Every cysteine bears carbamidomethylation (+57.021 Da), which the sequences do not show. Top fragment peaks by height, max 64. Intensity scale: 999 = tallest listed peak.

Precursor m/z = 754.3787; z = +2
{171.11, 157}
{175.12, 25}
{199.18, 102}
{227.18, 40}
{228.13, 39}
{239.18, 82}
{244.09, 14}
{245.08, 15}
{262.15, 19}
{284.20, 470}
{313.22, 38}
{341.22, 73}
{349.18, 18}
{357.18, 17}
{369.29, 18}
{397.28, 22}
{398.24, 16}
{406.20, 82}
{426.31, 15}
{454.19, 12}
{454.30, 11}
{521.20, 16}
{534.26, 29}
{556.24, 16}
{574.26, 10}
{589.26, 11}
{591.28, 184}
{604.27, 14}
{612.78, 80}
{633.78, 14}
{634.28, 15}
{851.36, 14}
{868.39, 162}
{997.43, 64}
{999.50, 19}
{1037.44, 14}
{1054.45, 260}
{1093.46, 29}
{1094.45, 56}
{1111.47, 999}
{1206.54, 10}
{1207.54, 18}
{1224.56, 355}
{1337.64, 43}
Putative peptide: GIIIGGENYGQGSSR
Posterior probability: 0.99
Lower-ranked matches: n/a
Modified residues: none
Formula: C63H102N20O23
Error: +0.1 ppm
Explained intensity: 93%
Bonds covered: 12 of 14
Protein match: Aconitate hydratase A (aco, O67656)
Location: 533-547
Stretches of unproven order: G1-I2, N8-Y9
Peak assignments: 1111.47 (y11), 284.20 (b3), 1224.56 (y12), 1054.45 (y10), 591.28 (y6), 868.39 (y8), 171.11 (b2), 199.18 (internal II-CO), 406.20 (y4), 612.78 (y12++), 341.22 (internal IIGG), 997.43 (y9), 1094.45 (y11-NH3), 1337.64 (y13), 227.18 (internal II), 228.13 (internal IGG), 1093.46 (y11-H2O), 534.26 (y5), 175.12 (y1), 397.28 (b4), 262.15 (y2), 349.18 (y3), 369.29 (a4), 1207.54 (y12-NH3), 357.18 (internal IGGE), 556.24 (y11++), 426.31 (a5), 244.09 (internal EN), 851.36 (y8-NH3), 604.27 (y12-NH3++), 454.30 (b5), 574.26 (y6-NH3), 1206.54 (y12-H2O)

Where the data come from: The sample derives from Aquifex aeolicus. Recorded for this sample: strain: VF5; material: cells; medium: SME mineral medium with thiosulfate under H2/CO2; time: late exponential phase; extract: total protein extract (5% SDS), S-Trap digestion. Enzyme used for proteolysis: trypsin. Instrument used: Q Exactive. Fragmentation used: HCD.